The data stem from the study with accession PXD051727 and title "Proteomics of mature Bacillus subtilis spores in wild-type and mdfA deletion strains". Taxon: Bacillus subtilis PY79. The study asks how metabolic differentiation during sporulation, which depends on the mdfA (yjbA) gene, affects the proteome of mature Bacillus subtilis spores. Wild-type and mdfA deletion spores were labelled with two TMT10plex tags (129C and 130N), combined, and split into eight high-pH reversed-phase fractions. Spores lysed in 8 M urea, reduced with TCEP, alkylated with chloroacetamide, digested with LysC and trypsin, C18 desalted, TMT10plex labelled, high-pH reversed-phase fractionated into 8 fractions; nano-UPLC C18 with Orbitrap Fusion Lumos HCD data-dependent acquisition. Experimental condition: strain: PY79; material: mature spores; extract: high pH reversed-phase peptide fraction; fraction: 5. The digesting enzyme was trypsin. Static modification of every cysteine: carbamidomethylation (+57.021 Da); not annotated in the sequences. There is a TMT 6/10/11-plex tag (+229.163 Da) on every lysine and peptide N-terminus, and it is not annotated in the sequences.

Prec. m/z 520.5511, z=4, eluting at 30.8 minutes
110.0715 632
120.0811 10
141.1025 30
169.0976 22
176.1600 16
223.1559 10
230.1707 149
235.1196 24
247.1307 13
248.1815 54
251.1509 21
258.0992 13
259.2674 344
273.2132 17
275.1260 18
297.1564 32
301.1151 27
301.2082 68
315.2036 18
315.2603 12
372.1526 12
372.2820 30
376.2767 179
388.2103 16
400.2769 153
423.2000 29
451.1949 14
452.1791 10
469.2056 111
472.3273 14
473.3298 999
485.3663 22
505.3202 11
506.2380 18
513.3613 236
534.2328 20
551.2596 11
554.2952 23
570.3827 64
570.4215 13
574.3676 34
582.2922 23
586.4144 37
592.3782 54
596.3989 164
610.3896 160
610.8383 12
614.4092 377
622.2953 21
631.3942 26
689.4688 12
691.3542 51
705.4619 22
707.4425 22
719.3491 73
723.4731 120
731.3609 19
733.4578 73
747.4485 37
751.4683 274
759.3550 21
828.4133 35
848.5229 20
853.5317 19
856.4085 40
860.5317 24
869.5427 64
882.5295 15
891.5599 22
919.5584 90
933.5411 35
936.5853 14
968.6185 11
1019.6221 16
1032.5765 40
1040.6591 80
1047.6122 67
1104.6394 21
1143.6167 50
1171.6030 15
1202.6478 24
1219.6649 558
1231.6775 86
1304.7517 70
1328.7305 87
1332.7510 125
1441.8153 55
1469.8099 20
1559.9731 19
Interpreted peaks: y1 (376.2767) | y2 (473.3298) | y3 (610.3896) | y4 (747.4485) | y5 (860.5317) | y7 (1032.5765) | y9 (1231.6775) | y10 (1328.7305) | b1 (301.2082) | b2 (400.2769) | b3 (513.3613) | b4 (614.4092) | b5 (751.4683) | b6 (848.5229) | b7 (919.5584) | b8 (1047.6122) | b9 (1104.6394) | b10 (1219.6649) | b11 (1332.7510) | b12 (1469.8099) | y3-18 (592.3782) | y8-17 (1143.6167) | b4-18 (596.3989) | b5-18 (733.4578) | b10-17 (1202.6478) | a1 (273.2132) | a2 (372.2820) | a3 (485.3663) | a4 (586.4144) | a5 (723.4731) | a7 (891.5599) | a8 (1019.6221) | a11 (1304.7517) | a12 (1441.8153) | int PA-28 (141.1025) | int PA (169.0976) | int LH-28 (223.1559) | int HP (235.1196) | int HH-28 (247.1307) | int LH (251.1509) | int HH (275.1260) | int PAQ (297.1564) | int QGD (301.1151) | int AQGD (372.1526) | int LHH (388.2103) | int GDLH (423.2000) | int PAQGD (469.2056) | int PAQGDL (582.2922) | Imm-H (110.0715) | tag ion (230.1707)
First choice: AVLTHPAQGDLHHPK - confident
Calculated mass: 2078.1791 Da | Precursor mass error: -1.8 ppm | Share of listed intensity explained: 81% | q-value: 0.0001 | Observed mass: 2078.175 Da | Residues whose order the peaks leave open: none